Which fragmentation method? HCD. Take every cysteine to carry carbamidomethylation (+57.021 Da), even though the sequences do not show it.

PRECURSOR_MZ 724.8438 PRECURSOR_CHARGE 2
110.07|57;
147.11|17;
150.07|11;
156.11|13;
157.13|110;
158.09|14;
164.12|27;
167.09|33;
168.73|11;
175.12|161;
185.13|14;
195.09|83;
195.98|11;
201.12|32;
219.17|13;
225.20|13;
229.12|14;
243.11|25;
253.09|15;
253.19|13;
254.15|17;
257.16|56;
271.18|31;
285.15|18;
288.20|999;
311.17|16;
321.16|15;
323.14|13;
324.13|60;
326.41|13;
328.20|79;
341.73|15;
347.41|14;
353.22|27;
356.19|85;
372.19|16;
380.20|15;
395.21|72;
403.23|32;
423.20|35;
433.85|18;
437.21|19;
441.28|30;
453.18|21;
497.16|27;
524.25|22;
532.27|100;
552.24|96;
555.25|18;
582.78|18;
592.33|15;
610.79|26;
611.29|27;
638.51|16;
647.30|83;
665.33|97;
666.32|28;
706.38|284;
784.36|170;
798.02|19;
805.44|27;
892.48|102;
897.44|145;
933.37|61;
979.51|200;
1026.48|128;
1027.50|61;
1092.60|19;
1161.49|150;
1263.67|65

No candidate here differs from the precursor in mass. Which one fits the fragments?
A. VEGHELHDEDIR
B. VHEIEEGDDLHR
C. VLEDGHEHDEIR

A fits best. Matched b and y ions stand at 13 for A, 1 for B and 4 for C.

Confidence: 99%
Labelled peaks: 288.20: y2, 784.36: y6, 175.12: y1, 1161.49: b10, 897.44: y7, 532.27: y4, 665.33: b6, 552.24: b5, 647.30: y5, 195.09: int. GH, 395.21: a4, 324.13: int. EGH, 110.07: H immonium, 423.20: b4, 167.09: int. GH-CO, 201.12: a2, 403.23: y3, 271.18: y2-NH3, 611.29: y10²⁺ M+1, 497.16: int. HDED, 610.79: y10²⁺, 524.25: a5, 453.18: int. EGHE, 437.21: int. GHEL, 380.20: int. HEL, 253.09: int. HD, 158.09: y1-NH3, 229.12: b2